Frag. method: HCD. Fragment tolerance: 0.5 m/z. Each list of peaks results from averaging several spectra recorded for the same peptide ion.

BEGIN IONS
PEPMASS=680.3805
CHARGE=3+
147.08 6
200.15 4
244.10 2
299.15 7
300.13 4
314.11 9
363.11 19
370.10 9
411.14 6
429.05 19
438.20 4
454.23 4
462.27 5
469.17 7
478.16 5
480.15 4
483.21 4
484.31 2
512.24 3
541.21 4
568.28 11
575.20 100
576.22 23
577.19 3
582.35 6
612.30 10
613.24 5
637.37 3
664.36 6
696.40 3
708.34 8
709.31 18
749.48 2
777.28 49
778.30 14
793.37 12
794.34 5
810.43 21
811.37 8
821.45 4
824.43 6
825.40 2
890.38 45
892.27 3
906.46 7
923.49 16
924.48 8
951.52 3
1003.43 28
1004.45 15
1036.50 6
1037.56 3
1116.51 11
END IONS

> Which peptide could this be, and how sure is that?
* VVLANALEILLISDPDTDK	99%

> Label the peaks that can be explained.
147.08 = y1; 244.10 = y2-H2O; 363.11 = y3; 462.27 = b9++; 478.16 = y4; 480.15 = b5-NH3; 568.28 = b6; 575.20 = y5; 576.22 = y5 13C; 664.36 = b7-NH3; 777.28 = y7; 778.30 = y7 13C; 793.37 = b8-NH3; 794.34 = b8-NH3 13C; 810.43 = b8; 811.37 = b8 13C; 890.38 = y8; 906.46 = b9-NH3; 923.49 = b9; 924.48 = b9 13C; 1003.43 = y9; 1004.45 = y9 13C; 1036.50 = b10; 1037.56 = b10 13C; 1116.51 = y10

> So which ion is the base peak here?
Ion: y5. m/z: 575.20. Corresponds to the last 5 residues (PDTDK), charge 1+.

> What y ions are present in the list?
y1, y3, y4, y5, y7, y8, y9 and y10.

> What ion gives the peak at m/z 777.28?
The ion y7 gives the peak at m/z 777.28; it corresponds to the last 7 residues (SDPDTDK), charge 1+.